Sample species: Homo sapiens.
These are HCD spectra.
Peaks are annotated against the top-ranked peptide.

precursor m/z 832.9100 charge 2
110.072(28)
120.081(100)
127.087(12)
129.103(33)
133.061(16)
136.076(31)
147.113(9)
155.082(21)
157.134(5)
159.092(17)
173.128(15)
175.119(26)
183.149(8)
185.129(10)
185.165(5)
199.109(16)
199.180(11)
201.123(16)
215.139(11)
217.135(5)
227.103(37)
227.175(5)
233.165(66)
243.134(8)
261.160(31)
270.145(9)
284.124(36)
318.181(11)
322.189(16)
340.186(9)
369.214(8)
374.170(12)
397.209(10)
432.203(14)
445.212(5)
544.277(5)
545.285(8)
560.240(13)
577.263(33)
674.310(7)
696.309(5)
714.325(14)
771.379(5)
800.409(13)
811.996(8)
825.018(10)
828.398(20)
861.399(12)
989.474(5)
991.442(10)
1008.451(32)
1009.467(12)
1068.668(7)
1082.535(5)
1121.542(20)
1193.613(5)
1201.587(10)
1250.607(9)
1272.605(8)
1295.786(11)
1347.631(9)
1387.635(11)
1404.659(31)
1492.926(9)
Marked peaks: 133.061 y1 +N, 577.263 y5, 714.325 y6 +H, 861.399 y7 +F, 1008.451 y8 +F, 1121.542 y9 +I, 1347.631 y11 +PE, 674.310 y11 2+, 1404.659 y12 +G, 261.160 b2 +FL, 318.181 b3 +G, 544.277 b5 +PE, 560.240 y5-NH3, 696.309 y6-H2O, 991.442 y8-NH3, 1387.635 y12-NH3, 233.165 a2, 127.087 internal GP-CO, 155.082 internal GP, 199.109 internal PE-CO, 215.139 internal EI-CO, 227.103 internal PE, 243.134 internal EI, 284.124 internal GPE, 340.186 internal PEI, 374.170 internal PEF, 397.209 internal LGPE, 432.203 internal FFH, 445.212 internal PEFA, 545.285 internal IFFH, 771.379 internal PEIFFH, 110.072 imm(H), 120.081 imm(F)
Putative peptide: FLGPEIFFHPEFAN
Confidence in the match: 99%
Modifications: none | Molecular formula: C83H109N17O20 | Calculated mass: 1663.8035 Da | Precursor error: +1.2 ppm | Share of listed intensity explained: 65% | Precursor neutral mass: 1663.805 Da | Stretches of unproven order: F1-L2, P4-E5, P10-A13